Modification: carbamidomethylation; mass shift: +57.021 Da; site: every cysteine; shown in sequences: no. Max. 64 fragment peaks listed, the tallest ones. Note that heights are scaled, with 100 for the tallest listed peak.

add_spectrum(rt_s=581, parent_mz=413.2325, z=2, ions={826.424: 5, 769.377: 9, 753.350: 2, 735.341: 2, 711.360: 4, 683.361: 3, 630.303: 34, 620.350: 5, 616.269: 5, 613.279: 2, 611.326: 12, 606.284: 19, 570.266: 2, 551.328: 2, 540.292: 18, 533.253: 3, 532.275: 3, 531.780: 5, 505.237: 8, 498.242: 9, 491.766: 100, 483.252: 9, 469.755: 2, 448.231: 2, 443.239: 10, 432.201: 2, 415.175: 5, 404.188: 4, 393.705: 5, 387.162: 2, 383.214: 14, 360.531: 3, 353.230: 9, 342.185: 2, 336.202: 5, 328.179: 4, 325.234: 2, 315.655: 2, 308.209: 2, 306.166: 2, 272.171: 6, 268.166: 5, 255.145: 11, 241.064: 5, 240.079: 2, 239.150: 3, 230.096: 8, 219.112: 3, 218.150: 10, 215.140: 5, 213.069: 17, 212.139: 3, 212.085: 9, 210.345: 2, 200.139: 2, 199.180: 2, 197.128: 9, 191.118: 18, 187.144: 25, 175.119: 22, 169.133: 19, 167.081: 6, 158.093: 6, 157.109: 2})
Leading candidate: TLIDHAR
ID confidence: high, 85%
Modified residues: none
Bond coverage: 4 of 6
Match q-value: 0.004
Precursor neutral mass: 824.450 Da
Annotated peaks:
  187.144 a2+
  175.119 y1+
  383.214 y3+
  611.326 y5+
  197.128 b2-H2O+
  498.242 y4+
  158.093 y1-NH3+
  215.140 b2+
  157.109 y1-H2O+
  306.166 y5++

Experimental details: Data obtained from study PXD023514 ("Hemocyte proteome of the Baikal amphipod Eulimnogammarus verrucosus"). Recorded for this sample: organism: Eulimnogammarus verrucosus; material: hemocytes. Peptides were produced with trypsin as the protease. Data were collected on Q Exactive.